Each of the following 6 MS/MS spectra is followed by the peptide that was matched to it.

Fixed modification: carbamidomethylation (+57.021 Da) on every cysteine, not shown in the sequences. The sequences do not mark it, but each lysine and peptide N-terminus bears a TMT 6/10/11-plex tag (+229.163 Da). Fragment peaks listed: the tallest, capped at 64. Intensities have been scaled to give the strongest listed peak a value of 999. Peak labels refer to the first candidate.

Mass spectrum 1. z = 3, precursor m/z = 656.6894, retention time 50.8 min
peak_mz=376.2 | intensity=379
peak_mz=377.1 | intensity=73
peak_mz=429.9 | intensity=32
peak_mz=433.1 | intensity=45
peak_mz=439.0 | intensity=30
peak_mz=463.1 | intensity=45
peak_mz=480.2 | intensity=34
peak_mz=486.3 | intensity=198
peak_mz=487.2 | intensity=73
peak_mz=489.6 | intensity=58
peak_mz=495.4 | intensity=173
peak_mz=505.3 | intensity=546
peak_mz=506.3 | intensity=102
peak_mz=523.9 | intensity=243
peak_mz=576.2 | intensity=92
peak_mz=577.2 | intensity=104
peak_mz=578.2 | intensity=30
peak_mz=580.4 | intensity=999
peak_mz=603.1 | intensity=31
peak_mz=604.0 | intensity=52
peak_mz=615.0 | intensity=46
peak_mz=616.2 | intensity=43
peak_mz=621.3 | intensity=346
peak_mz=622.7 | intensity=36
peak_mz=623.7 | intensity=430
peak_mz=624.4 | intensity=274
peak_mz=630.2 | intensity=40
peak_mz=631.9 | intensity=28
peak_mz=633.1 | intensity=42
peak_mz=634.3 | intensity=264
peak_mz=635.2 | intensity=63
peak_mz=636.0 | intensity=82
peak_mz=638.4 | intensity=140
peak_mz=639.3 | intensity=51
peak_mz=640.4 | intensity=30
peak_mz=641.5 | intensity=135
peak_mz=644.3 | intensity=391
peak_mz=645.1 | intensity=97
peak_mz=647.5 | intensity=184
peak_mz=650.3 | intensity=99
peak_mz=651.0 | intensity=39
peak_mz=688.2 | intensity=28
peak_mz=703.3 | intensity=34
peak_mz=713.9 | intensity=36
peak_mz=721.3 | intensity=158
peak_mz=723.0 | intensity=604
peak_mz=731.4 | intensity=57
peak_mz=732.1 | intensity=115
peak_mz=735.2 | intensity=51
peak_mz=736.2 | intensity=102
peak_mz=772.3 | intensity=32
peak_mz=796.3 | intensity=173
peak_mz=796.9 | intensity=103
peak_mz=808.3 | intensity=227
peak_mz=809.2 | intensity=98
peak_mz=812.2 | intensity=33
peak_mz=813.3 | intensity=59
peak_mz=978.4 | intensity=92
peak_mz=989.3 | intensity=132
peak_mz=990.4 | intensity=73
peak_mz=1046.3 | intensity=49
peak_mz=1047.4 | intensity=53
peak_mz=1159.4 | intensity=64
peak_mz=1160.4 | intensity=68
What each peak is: y1 (376.2) | y2 (505.3) | y3 (634.3) | y4 (721.3) | y5 (808.3) | y7 (978.4) | y7(2+) (489.6) | b7 (989.3) | b7(2+) (495.4) | b8(2+) (523.9) | b9(2+) (580.4) | b10(2+) (623.7) | b13(2+) (796.3) | y4-18 (703.3) | b7-18(2+) (486.3) | b12-18(2+) (723.0) | b12(2+) or y11-18(2+) (732.1) | prec-18(3+) (650.3) | y1+i (377.1) | y2+i (506.3) | y3+i (635.2) | y5+i (809.2) | b7+i (990.4)
Putative peptide: ASVCQTIGISSEEK with an M+1 precursor
Assignment confidence: 99%
Not ruled out: none found

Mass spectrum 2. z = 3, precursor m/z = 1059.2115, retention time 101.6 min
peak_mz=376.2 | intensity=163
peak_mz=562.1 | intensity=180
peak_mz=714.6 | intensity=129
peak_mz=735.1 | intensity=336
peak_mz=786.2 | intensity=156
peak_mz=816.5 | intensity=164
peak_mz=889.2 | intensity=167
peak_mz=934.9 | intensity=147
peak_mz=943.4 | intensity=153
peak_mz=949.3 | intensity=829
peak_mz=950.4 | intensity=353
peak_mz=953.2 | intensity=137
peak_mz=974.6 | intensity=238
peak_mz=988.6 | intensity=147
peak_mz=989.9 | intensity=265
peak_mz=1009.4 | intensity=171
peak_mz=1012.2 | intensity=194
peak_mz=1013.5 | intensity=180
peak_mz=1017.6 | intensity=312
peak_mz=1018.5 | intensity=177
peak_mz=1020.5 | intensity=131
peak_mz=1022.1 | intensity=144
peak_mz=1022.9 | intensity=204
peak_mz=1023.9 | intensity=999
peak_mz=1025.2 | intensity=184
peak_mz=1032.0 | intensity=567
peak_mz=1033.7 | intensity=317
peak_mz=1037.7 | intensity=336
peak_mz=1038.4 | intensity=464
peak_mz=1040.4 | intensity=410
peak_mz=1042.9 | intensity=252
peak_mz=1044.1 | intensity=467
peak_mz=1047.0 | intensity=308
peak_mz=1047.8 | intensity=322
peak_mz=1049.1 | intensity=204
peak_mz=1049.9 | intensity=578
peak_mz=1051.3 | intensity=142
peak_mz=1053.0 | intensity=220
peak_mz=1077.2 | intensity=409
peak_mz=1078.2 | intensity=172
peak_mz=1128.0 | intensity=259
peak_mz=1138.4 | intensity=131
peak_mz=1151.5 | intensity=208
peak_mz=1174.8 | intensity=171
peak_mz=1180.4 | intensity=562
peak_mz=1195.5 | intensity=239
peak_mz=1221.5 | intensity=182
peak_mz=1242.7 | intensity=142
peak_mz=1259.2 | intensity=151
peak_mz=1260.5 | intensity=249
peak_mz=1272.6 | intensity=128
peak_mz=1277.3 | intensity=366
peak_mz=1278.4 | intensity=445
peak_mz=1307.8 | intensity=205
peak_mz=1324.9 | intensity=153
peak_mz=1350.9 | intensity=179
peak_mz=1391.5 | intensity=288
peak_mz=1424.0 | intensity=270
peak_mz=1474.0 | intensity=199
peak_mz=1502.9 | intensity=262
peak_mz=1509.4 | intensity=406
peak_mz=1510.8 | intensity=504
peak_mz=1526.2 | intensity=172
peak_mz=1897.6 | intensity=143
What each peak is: y1 (376.2) | y3 (562.1) | y7 (1022.1) | y8 (1151.5) | y12 (1897.6) | y12(2+) (949.3) | y14(2+) (1049.9) | y18(2+) (1278.4) | y20(2+) (1424.0) | b4 (735.1) | b9 (1277.3) | b13(2+) (1012.2) | b15(2+) (1128.0) | b17(2+) (1242.7) | b19(2+) (1350.9) | y13-18(2+) (989.9) | b9-17 (1260.5) | b7 or b14(2+) (1077.2) | b20-17(2+) or b20-18(2+) (1391.5) | prec-18(3+) (1053.0)
Putative peptide: VCMDLNDTVPEYKETTEESVK with an M+1 precursor
Assignment confidence: 98%
Not ruled out: none found

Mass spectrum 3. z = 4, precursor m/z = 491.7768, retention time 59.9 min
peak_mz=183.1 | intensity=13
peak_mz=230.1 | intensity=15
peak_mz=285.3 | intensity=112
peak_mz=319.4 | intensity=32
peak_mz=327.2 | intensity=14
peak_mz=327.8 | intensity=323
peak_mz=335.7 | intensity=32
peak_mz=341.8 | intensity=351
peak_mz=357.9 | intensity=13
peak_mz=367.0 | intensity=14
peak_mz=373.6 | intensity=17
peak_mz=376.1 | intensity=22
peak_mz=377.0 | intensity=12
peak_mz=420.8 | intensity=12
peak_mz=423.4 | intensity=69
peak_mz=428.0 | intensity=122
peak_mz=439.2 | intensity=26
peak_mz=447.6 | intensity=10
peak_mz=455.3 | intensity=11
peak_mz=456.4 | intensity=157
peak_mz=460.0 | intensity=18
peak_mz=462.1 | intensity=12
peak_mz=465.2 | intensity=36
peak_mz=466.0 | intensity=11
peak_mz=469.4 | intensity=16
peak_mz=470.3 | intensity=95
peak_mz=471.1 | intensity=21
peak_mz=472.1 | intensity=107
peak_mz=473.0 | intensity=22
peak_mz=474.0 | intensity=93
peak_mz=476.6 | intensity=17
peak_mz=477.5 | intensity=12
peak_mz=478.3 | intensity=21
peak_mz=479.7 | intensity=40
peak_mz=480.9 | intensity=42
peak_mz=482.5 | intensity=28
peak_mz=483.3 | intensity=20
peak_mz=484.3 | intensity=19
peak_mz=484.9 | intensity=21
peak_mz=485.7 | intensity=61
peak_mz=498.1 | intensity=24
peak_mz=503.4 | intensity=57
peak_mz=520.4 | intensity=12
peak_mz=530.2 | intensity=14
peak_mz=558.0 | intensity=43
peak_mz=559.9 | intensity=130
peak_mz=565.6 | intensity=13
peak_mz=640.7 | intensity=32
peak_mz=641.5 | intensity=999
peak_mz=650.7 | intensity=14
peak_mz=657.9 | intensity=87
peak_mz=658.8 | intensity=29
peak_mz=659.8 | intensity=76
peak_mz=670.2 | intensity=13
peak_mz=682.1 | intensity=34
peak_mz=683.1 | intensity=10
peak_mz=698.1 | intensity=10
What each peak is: y1 (376.1) | y6(2+) (503.4) | y7(2+) (559.9) | y8(2+) (641.5) | y8(3+) (428.0) | b2 (472.1) | b3(2+) (285.3) | b4(2+) (341.8) | b2+i (473.0)
Putative peptide: NQPIYIQYSNHK with an M+1 precursor
Assignment confidence: 99%
Not ruled out: none found

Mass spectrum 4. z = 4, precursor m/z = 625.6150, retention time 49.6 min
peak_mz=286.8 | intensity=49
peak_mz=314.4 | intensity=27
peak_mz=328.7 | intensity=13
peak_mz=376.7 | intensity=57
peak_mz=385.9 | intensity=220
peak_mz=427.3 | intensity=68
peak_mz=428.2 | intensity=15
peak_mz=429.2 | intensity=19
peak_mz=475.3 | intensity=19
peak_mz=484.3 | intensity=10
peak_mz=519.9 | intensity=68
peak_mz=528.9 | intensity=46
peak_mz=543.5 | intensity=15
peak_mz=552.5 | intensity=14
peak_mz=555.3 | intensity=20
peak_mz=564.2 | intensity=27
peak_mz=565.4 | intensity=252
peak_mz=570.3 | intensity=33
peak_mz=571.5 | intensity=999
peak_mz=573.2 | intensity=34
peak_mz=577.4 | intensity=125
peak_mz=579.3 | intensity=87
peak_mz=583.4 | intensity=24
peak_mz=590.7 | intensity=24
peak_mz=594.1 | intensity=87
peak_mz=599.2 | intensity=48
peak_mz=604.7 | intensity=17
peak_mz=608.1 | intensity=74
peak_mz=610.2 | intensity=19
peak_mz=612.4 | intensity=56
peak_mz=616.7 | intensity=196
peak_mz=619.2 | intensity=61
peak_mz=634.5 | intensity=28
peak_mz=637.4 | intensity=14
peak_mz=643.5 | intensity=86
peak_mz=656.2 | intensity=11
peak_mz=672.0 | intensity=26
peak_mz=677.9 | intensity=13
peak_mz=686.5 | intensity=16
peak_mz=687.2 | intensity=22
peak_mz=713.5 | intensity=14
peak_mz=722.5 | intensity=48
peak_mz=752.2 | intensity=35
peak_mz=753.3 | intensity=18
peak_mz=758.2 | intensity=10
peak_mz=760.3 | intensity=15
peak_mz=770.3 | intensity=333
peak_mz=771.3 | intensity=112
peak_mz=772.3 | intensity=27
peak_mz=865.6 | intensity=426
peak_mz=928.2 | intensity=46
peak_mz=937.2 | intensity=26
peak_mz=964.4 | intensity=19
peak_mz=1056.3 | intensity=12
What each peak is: y3(2+) (286.8) | y5 (770.3) | y5(2+) (385.9) | y7(2+) (608.1) | y8(2+) (672.0) | y9(2+) (722.5) | y14(2+) (937.2) | b10(2+) (579.3) | b11(2+) (643.5) | b13(2+) (865.6) | y14-18(2+) (928.2) | b9-18(2+) (519.9) | b10-18(2+) (570.3) | b11-18(2+) (634.5) | y5+i (771.3)
Putative peptide: AQPTPSSSATQSKPTPVK
Assignment confidence: 99%
Not ruled out: none found

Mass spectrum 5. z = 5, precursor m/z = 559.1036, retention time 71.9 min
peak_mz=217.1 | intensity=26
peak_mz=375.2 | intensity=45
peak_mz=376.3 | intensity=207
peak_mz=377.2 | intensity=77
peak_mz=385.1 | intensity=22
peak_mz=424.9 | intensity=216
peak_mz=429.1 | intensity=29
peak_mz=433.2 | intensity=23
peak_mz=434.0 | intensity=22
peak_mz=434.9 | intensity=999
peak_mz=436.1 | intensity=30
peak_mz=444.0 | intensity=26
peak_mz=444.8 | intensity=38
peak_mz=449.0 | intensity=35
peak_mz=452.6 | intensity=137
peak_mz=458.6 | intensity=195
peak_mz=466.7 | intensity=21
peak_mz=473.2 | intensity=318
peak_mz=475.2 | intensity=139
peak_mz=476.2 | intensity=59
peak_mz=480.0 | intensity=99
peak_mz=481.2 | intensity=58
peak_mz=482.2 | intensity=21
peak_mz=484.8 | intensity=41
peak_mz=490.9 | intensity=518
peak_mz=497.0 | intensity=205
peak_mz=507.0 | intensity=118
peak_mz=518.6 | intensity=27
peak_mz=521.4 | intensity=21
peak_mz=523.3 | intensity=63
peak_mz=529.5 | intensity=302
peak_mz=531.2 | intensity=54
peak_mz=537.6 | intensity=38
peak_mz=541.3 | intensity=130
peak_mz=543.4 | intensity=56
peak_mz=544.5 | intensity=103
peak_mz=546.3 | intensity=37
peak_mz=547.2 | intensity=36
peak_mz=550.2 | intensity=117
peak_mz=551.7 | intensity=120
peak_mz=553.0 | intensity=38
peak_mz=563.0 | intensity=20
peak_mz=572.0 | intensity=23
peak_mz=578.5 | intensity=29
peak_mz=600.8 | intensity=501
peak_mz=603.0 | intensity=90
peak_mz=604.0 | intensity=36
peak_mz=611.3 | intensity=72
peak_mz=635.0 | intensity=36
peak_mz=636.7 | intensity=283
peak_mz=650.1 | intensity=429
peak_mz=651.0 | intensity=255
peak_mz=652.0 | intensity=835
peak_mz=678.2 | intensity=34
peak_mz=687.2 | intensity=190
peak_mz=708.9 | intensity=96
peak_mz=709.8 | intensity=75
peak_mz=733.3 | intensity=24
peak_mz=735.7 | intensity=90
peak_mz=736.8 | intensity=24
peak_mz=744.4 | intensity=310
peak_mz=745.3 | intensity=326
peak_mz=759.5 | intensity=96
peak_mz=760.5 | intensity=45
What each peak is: y1 (376.3) | y8(2+) (603.0) | y10(2+) (708.9) | y10(3+) (473.2) | y11(2+) (759.5) | b9(2+) (600.8) | b10(2+) (636.7) | b11(2+) (687.2) | b12(2+) (744.4) | b3 or y7(2+) (529.5)
Putative peptide: VISHYAGQDATDPFVAFHINK with an M+3 precursor
Assignment confidence: 95%
Not ruled out: none found

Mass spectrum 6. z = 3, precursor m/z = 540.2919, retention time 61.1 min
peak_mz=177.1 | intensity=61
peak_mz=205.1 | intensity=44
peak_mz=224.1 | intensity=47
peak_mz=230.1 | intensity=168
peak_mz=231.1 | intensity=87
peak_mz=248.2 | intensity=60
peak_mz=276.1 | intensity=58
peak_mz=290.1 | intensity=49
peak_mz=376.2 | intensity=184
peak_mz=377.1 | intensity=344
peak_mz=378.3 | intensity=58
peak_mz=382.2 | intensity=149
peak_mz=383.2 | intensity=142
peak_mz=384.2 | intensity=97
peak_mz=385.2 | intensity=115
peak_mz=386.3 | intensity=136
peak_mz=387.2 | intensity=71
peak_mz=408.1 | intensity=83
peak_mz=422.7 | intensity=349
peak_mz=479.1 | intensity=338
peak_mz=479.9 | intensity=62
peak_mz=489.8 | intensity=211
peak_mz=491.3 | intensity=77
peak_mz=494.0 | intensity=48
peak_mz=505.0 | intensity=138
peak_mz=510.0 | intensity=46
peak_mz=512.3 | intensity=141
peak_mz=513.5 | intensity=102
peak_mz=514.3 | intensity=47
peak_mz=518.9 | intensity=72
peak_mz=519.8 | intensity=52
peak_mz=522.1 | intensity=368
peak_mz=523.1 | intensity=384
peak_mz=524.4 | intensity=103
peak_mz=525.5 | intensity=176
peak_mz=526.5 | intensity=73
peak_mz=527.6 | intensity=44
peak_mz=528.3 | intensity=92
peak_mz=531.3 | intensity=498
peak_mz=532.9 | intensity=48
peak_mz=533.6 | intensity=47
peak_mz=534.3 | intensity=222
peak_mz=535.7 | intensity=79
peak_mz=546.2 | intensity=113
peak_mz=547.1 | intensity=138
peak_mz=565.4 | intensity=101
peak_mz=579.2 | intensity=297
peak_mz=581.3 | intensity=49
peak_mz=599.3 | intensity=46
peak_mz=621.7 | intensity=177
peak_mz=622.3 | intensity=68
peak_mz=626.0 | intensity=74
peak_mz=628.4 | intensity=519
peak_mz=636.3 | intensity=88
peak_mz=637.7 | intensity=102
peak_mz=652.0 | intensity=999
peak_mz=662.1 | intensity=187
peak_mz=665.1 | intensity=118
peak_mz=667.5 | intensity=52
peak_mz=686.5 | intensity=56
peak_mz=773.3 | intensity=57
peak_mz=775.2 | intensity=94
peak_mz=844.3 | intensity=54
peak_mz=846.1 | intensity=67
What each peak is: y2 (290.1) | y3 (377.1) | y5 (547.1) | y6 (662.1) | y7 (775.2) | y10(2+) (531.3) | y12(2+) (652.0) | b5 (773.3) | b6 (844.3) | b6(2+) (422.7) | b7(2+) (479.1) | b9(2+) (565.4) | b10(2+) (621.7) | b11(2+) (665.1) | prec-18(3+) (534.3) | y3+i (378.3)
Putative peptide: SQLSQALN[Deamidated]GLSDR
Assignment confidence: 98%
Not ruled out: none found

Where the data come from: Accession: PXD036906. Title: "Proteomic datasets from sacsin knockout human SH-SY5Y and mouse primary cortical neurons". Sample from Mus musculus. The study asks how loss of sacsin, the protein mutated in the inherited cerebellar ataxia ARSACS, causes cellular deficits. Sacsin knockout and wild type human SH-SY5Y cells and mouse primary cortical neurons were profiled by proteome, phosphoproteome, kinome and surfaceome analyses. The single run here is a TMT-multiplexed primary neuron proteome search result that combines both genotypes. The digest was prepared with trypsin. Which fragmentation method? CID. Fragment tolerance: 0.5 m/z.